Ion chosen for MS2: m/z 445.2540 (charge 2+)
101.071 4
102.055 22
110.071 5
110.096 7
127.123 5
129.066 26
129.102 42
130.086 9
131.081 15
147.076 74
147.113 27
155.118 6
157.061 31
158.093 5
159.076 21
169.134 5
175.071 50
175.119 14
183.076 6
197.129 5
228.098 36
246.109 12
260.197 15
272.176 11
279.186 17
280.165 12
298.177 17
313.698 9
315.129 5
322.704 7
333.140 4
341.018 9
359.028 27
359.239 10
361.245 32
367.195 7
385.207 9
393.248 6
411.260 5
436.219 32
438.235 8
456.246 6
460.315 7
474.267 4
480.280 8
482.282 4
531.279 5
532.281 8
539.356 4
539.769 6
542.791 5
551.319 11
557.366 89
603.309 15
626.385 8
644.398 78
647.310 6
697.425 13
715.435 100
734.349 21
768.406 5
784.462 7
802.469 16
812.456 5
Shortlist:
1) SSASPVTIK | confident, 99%
Mods: none
Theoretical neutral mass: 888.4916 Da
Error: +2.0 ppm
Explained intensity: 71%
Cleavages seen: 8 of 8
Protein: OmpA/MotB domain protein (Amuc_1512, B2ULE6)
Protein's organism: Akkermansia muciniphila
Fragment ions:
y1-H2O	129.102
y1-NH3	130.086
internal SA-CO	131.081
a2	147.076
y1	147.113
b2-H2O	157.061
internal SA	159.076
internal PV-CO	169.134
b2	175.071
internal PV	197.129
b3-H2O	228.098
b3	246.109
y2	260.197
y5++	279.186
internal PVT-H2O	280.165
internal PVT	298.177
y6-H2O++	313.698
b4-H2O	315.129
y6++	322.704
b4	333.140
y3	361.245
internal SPVT	385.207
internal PVTI	411.260
y4	460.315
y5-H2O	539.356
y5	557.366
y6-H2O	626.385
y6	644.398
y7-H2O	697.425
y7	715.435
y8-H2O	784.462
y8	802.469

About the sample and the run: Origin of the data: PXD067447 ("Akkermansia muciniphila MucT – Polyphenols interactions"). The sample derives from Akkermansia muciniphila ATCC BAA-835. Proteins were subjected to digestion with trypsin. Tandem mass spectra were obtained on Orbitrap Exploris 480 by means of HCD fragmentation.